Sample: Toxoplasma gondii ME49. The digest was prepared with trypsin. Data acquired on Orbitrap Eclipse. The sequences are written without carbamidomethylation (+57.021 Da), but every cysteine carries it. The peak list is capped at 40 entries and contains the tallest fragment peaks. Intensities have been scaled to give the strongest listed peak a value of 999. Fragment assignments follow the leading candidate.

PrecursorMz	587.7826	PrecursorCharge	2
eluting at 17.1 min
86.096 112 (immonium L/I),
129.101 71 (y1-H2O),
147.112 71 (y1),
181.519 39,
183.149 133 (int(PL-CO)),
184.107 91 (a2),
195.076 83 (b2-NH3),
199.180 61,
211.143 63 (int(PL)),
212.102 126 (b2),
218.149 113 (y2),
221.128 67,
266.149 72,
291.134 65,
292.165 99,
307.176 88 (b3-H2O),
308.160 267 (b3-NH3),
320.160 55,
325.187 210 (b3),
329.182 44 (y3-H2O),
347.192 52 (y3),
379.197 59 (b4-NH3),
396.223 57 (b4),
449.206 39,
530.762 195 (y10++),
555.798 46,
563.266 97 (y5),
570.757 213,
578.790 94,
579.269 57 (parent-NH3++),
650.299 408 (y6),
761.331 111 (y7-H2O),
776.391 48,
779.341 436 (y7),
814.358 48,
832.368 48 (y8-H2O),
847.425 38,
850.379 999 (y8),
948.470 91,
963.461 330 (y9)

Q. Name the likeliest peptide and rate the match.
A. NPLAESSEEAK 0.99

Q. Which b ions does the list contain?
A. b2, b3 and b4.

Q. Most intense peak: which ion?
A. The m/z 850.379 peak is y8, meaning the last 8 residues (AESSEEAK), charge 1+.